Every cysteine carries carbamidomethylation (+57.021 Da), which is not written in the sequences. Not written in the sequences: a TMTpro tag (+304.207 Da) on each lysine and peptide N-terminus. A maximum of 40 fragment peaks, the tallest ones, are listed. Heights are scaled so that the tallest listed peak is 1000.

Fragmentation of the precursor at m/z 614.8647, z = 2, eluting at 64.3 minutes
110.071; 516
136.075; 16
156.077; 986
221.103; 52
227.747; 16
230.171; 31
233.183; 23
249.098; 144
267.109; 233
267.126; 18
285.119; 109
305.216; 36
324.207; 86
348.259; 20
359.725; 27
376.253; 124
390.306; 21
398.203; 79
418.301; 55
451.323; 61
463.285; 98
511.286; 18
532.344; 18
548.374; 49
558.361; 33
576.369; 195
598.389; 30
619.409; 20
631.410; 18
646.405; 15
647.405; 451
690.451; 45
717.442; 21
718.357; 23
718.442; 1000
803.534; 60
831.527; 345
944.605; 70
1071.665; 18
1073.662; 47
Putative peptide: ASLAAILEH
How sure: almost certain, 99%
Lower-ranked matches: none
Modifications: only the fixed ones
Theoretical neutral mass: 1227.7148 Da
Error: +0.1 ppm
Bond coverage: 8 of 8
Protein: MORC family CW-type zinc finger protein 3 (MORC3, Q14149)
Residues: 164-172
Observed mass: 1227.715 Da
Specificity: one end was not made by the enzyme
Annotation: {"110.071": "H immonium", "156.077": "y1", "267.109": "y2-H2O", "285.119": "y2", "305.216": "intact tag", "348.259": "a1", "376.253": "b1", "398.203": "y3", "463.285": "b2", "511.286": "y4", "548.374": "a3", "558.361": "b3-H2O", "576.369": "b3", "619.409": "a4", "647.405": "b4", "690.451": "a5", "718.442": "b5", "803.534": "a6", "831.527": "b6", "944.605": "b7", "1073.662": "b8"}

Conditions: Species: Homo sapiens. Conditions of this sample: material: cells. Cleavage enzyme: trypsin. Ions fragmented via HCD.